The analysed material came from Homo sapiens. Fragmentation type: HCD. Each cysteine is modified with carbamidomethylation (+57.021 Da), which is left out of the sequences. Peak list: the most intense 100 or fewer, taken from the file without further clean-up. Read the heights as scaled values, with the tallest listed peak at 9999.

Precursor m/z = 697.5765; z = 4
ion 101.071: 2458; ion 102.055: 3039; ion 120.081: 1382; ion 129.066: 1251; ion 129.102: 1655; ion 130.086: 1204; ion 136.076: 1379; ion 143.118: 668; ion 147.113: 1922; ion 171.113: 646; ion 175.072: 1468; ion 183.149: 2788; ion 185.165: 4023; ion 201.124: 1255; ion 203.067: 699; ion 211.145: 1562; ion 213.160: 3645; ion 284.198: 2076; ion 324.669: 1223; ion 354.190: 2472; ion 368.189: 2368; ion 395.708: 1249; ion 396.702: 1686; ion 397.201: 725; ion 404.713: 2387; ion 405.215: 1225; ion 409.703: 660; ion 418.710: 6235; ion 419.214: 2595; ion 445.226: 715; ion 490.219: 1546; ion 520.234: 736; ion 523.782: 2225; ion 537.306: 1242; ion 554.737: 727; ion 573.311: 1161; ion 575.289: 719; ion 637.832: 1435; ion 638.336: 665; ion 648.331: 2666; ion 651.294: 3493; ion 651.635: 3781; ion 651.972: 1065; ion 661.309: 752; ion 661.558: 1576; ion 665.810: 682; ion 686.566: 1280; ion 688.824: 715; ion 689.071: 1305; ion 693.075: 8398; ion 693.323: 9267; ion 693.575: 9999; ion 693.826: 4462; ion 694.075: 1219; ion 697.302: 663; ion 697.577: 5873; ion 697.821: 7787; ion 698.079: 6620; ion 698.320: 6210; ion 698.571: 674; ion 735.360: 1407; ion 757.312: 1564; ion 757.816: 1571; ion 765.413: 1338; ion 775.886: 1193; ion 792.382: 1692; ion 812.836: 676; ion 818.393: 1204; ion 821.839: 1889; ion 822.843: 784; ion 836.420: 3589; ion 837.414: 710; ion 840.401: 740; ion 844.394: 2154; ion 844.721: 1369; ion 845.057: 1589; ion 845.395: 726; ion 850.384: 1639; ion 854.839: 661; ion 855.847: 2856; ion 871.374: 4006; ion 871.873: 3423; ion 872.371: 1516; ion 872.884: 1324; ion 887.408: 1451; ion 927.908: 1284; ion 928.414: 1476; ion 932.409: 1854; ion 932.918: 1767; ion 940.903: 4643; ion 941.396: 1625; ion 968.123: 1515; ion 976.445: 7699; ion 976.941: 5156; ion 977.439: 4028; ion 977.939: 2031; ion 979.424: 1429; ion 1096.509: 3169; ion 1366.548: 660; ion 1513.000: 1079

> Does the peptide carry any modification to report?
None.

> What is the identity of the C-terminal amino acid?
That is glutamate (E).

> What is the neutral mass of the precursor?
Taking the proton mass 1.00728 off the m/z and then multiplying by 4 gives 2786.277 Da.

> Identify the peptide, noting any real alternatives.
1. GAQANRHTPLVEFEEEESDKRESE [0.99]

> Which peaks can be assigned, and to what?
m/z 101.071: a(2)+
m/z 102.055: imm E
m/z 120.081: imm F
m/z 129.066: b(2)+
m/z 175.072: int(SD-CO)
m/z 183.149: int(PL-CO)
m/z 185.165: int(LV-CO)
m/z 203.067: int(SD)
m/z 211.145: int(PL)
m/z 213.160: int(LV)
m/z 324.669: y(5)++
m/z 368.189: b(7)++
m/z 409.703: b(8)-H2O++
m/z 418.710: b(8)++
m/z 419.214: b(8)++ isotope
m/z 490.219: y(8)++
m/z 520.234: y(4)+
m/z 523.782: b(10)++
m/z 554.737: y(9)++
m/z 573.311: b(11)++
m/z 637.832: b(12)++
m/z 638.336: b(12)++ isotope
m/z 648.331: y(5)+
m/z 651.294: y(16)+++
m/z 651.635: y(16)+++ isotope
m/z 651.972: y(16)+++ 2nd isotope
m/z 693.075: precursor-H2O++++
m/z 693.323: precursor-NH3++++
m/z 693.575: precursor-NH3++++ isotope
m/z 693.826: precursor-NH3++++ 2nd isotope
m/z 694.075: precursor-NH3++++ 3rd isotope
m/z 697.577: precursor++++
m/z 735.360: b(7)+
m/z 757.312: y(12)++
m/z 757.816: y(12)++ isotope
m/z 775.886: b(14)++
m/z 812.836: y(13)-H2O++
m/z 818.393: b(8)-H2O+
m/z 821.839: y(13)++
m/z 836.420: b(8)+
m/z 840.401: b(15)++
m/z 844.394: y(21)+++
m/z 844.721: y(21)+++ isotope
m/z 845.057: y(21)+++ 2nd isotope
m/z 845.395: y(21)+++ 3rd isotope
m/z 850.384: y(7)+
m/z 871.374: y(14)++
m/z 871.873: y(14)++ isotope
m/z 872.371: y(14)++ 2nd isotope
m/z 927.908: y(15)++
m/z 928.414: y(15)++ isotope
m/z 976.445: y(16)++
m/z 976.941: y(16)++ isotope
m/z 977.439: y(16)++ 2nd isotope
m/z 977.939: y(16)++ 3rd isotope
m/z 979.424: y(8)+
m/z 1366.548: y(11)+

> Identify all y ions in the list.
y4, y5, y7, y8, y9, y11, y12, y13, y14, y15, y16 and y21.